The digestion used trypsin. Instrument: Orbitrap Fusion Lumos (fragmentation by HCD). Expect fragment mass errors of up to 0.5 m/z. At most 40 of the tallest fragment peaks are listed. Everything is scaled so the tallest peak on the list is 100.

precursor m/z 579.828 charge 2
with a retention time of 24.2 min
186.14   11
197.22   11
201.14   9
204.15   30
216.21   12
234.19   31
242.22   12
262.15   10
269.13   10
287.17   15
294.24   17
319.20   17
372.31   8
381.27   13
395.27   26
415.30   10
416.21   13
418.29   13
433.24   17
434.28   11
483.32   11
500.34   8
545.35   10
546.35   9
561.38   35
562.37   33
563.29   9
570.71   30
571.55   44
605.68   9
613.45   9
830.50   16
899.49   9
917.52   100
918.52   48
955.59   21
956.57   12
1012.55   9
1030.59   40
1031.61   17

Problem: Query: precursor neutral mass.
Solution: 1157.641 Da, where the mass equals 2 times (m/z − 1.00728).

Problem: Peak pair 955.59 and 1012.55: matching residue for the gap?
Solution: The distance between the peaks is 56.96, which fits the residue mass of glycine (G), 57.02.

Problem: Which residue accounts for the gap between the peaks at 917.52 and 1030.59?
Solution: A gap of 113.07 fits leucine or isoleucine (L/I), residue mass 113.08.

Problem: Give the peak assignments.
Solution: 204.15 = y2 | 319.20 = y3 | 418.29 = y4 | 546.35 = y5 | 830.50 = y8 | 917.52 = y9 | 1030.59 = y10 | 242.22 = b2 | 500.34 = b5 | 613.45 = b6 | 955.59 = b9 | 1012.55 = b10 | 186.14 = y2-H2O | 899.49 = y9-H2O | 483.32 = b5-NH3 | 570.71 = p-H2O(2+) | 918.52 = y9+i | 956.57 = b9+i | 1031.61 = y10+i

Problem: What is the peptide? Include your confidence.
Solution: KISGNIQVDGK 0.99

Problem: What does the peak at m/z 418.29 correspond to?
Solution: m/z 418.29 is labelled y4, which refers to the last 4 residues (VDGK), charge 1+.

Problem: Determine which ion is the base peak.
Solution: The peak at m/z 917.52 is the ion y9, which here means the last 9 residues (SGNIQVDGK), charge 1+.